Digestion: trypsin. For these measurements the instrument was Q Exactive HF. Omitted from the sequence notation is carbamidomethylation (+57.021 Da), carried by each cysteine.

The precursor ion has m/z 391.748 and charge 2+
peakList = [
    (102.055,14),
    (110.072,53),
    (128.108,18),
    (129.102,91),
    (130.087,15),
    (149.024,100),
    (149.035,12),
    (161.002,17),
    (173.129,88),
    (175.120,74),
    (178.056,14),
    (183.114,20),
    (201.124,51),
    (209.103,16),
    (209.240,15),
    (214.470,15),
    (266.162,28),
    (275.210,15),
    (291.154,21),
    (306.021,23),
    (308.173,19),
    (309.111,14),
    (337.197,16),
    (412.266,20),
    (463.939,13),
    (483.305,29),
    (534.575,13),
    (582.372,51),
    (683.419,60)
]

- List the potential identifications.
  * VTVAHKK | 0.99

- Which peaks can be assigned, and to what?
  - H immonium, 110.072
- y1-H2O, 129.102
- y1-NH3, 130.087
- a2, 173.129
- b2-H2O, 183.114
- b2, 201.124
- int(AH), 209.103
- int(HK), 266.162
- y2, 275.210
- int(VAH), 308.173
- int(AHK), 337.197
- y3, 412.266
- y4, 483.305
- y5, 582.372
- y6, 683.419

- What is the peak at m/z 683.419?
  The peak at m/z 683.419 is assigned to y6, which represents the last 6 residues (TVAHKK), charge 1+.

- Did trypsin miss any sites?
  1 altogether: after K6.